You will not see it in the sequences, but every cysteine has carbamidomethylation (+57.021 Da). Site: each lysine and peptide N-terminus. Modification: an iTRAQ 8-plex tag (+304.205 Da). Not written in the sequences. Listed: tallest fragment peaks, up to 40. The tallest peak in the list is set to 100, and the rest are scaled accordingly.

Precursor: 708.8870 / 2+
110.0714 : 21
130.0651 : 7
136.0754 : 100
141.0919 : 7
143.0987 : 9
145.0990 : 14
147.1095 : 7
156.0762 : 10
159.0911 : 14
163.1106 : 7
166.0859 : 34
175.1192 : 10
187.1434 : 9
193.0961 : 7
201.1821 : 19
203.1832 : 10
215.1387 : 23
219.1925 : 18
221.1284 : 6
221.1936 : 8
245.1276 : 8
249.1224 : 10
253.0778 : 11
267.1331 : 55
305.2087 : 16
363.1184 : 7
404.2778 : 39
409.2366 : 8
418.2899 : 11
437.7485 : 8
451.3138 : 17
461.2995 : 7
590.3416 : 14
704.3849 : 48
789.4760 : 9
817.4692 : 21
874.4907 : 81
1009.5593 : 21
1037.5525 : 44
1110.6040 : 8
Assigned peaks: 166.0859 [y1 +F], 267.1331 [y2 +T], 404.2778 [b1 +V], 461.2995 [b2 +G], 590.3416 [b3 +E], 704.3849 [b4 +N], 817.4692 [b5 +I], 874.4907 [b6 +G], 1037.5525 [b7 +Y], 249.1224 [y2-18], 789.4760 [a5], 1009.5593 [a7], 187.1434 [int. IT-28], 215.1387 [int. IT], 136.0754 [Y immonium], 305.2087 [intact tag]
Sequences that fit:
1. VGENIGYITF 0.99
Formula: C59[13C]7H101N14[15N]O19
Monoisotopic mass: 1415.7603 Da
Precursor error: -0.6 ppm
Share of listed intensity explained: 68%
Cleavages seen: 9 of 9
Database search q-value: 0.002
Protein: Arp2/3 complex 34 kDa subunit (C7M84_015040, A0A423SRV7)
Protein positions: 218-227
Species: Penaeus vannamei
Neutral mass: 1415.759 Da

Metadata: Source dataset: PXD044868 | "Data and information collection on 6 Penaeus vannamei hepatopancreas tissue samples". The sample analysed here came from Penaeus vannamei. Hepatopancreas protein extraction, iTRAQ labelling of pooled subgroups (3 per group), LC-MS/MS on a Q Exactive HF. Conditions of this sample: material: hepatopancreas; treatment: white spot syndrome virus infection; time: 12 h post infection. Digest: trypsin. The measurements were made on Q Exactive HF.